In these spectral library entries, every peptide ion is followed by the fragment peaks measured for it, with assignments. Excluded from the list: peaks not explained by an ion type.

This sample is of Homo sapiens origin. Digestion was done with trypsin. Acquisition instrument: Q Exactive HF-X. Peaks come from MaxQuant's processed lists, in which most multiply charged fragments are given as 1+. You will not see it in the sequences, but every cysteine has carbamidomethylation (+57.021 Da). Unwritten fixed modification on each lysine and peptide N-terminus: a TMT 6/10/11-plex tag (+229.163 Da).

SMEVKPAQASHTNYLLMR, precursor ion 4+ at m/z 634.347
m=101.071;h=7.9 "imm Q"
m=110.071;h=95.9 "imm H"
m=136.076;h=10.9 "imm Y"
m=158.093;h=5.8 "y1-17"
m=169.098;h=5.3 "PA internal"
m=175.119;h=32.1 "y1"
m=197.104;h=4.7 "SH-28 internal"
m=216.099;h=6.1 "TN internal"
m=225.099;h=5.7 "SH internal"
m=230.171;h=61.0 "whole tag"
m=289.132;h=8.3 "y2-17"
m=297.156;h=10.8 "PAQ internal"
m=306.160;h=5.0 "y2"
m=317.203;h=6.8 "b1"
m=379.162;h=6.2 "TNY internal"
m=391.199;h=5.0 "NYL internal"
m=402.218;h=4.4 "y3-17"
m=419.245;h=11.7 "y3"
m=448.243;h=4.7 "b2"
m=532.329;h=11.2 "y4"
m=577.287;h=18.8 "b3"
m=676.354;h=8.9 "b4"
m=695.392;h=14.2 "y5"
m=792.409;h=5.2 "y6-17"
m=809.436;h=25.7 "y6"
m=910.484;h=36.2 "y7"
m=1029.531;h=10.5 "y8-18"
m=1033.614;h=100.0 "b5"
m=1047.542;h=11.5 "y8"
m=1116.564;h=5.0 "y9-18"
m=1134.576;h=5.5 "y9"
m=1173.707;h=11.4 "a7"
m=1201.705;h=27.7 "b7"
m=1301.767;h=16.3 "a8"
m=1329.763;h=51.6 "b8"
m=1372.806;h=10.0 "a9"
m=1400.801;h=35.8 "b9"
m=1459.839;h=20.0 "a10"
m=1469.823;h=23.1 "b10-18"
m=1487.834;h=39.7 "b10"
m=1501.760;h=5.6 "y13"
m=1697.946;h=4.5 "a12"
m=1707.929;h=7.2 "b12-18"
m=1725.941;h=7.5 "b12"
m=1839.983;h=10.4 "b13"
m=2003.048;h=4.6 "b14"
Posterior probability: 99%